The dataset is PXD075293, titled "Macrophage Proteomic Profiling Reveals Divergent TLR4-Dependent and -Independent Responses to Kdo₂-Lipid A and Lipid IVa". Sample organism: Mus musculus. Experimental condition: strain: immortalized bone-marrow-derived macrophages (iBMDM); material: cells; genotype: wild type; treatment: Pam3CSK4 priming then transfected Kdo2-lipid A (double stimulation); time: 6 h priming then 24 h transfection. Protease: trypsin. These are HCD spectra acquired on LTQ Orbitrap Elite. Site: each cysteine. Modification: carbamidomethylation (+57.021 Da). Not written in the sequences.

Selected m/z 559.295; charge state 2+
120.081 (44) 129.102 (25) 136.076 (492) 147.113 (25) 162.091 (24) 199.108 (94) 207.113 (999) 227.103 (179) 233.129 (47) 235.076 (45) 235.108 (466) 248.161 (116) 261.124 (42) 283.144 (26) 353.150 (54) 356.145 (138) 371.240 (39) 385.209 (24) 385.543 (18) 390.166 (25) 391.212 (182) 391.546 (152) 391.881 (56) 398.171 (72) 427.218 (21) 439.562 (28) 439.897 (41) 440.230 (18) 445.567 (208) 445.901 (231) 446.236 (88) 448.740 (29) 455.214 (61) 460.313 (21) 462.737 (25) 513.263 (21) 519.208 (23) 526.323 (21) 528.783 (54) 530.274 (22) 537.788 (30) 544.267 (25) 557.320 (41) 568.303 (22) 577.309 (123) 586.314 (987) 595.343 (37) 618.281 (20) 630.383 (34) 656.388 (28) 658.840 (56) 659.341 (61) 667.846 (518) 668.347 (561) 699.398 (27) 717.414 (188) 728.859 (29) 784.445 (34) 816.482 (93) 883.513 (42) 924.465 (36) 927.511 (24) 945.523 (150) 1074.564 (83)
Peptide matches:
1. SM[Oxidation]VQVWPVR [possible, 45%]
Ion assignments: b2 = 235.076 | y7 = 883.513 | y4 = 557.320 | y3 = 371.240 | y6 = 784.445 | y5 = 656.388